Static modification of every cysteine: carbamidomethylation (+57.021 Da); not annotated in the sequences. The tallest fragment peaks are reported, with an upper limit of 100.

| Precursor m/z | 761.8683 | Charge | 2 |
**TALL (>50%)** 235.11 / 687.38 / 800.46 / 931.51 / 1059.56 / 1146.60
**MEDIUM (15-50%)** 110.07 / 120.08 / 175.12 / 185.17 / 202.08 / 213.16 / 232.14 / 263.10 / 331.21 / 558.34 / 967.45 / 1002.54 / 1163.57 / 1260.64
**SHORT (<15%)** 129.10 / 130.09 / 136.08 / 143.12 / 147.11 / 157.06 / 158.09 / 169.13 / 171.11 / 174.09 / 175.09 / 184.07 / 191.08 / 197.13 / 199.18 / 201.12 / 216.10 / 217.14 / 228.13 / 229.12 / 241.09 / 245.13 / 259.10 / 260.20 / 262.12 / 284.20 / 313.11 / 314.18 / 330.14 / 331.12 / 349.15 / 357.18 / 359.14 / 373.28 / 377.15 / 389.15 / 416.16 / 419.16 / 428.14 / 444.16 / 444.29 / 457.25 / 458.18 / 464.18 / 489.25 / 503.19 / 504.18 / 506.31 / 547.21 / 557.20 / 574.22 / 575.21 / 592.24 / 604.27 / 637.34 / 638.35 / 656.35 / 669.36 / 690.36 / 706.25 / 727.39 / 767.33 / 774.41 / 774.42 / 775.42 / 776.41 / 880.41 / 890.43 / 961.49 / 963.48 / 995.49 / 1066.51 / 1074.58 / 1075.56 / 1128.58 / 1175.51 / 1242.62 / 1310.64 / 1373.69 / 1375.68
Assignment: DFNSGAMIENIVGR (secure)
Mods: none | Formula: C64H103N19O22S | Precursor error: -1.7 ppm | Intensity explained: 75% | Protein match: AAA ATPase forming ring-shaped complexes (arc, A0ABY3ZAC1) | Location: 490-503 | Observed mass: 1521.722 Da | Order not fixed by the main ion series: D1-F2
Peak labels:
* 120.08 = Imm-F
* 158.09 = y1-NH3
* 174.09 = internal NS-CO
* 175.12 = y1
* 184.07 = internal NS-H2O
* 185.17 = internal IV-CO
* 202.08 = internal NS
* 213.16 = internal IV
* 216.10 = internal SGA
* 217.14 = internal MI-CO
* 228.13 = internal NI
* 232.14 = y2
* 235.11 = a2
* 241.09 = internal NSG-H2O
* 245.13 = internal MI
* 259.10 = internal NSG
* 262.12 = internal FN
* 263.10 = b2
* 314.18 = y3-NH3
* 330.14 = internal NSGA
* 331.21 = y3
* 349.15 = a3
* 357.18 = internal IEN
* 359.14 = b3-H2O
* 377.15 = b3
* 444.29 = y4
* 457.25 = y8-H2O++
* 464.18 = b4
* 503.19 = b5-H2O
* 504.18 = b5-NH3
* 558.34 = y5
* 574.22 = b6-H2O
* 575.21 = b6-NH3
* 592.24 = b6
* 669.36 = y6-H2O
* 687.38 = y6
* 706.25 = b7-NH3
* 800.46 = y7
* 931.51 = y8
* 1002.54 = y9
* 1059.56 = y10
* 1128.58 = y11-H2O
* 1146.60 = y11
* 1175.51 = b11-NH3
* 1242.62 = y12-H2O
* 1260.64 = y12

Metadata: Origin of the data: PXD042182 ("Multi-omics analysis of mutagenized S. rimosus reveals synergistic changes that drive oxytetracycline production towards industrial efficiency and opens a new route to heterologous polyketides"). The sample was sourced from Streptomyces rimosus subsp. rimosus. Sample conditions: material: cells. The enzyme used for digestion was trypsin. Tandem mass spectra were obtained on Q Exactive HF. Fragment peaks have been charge-reduced to 1+ wherever their charge could be determined.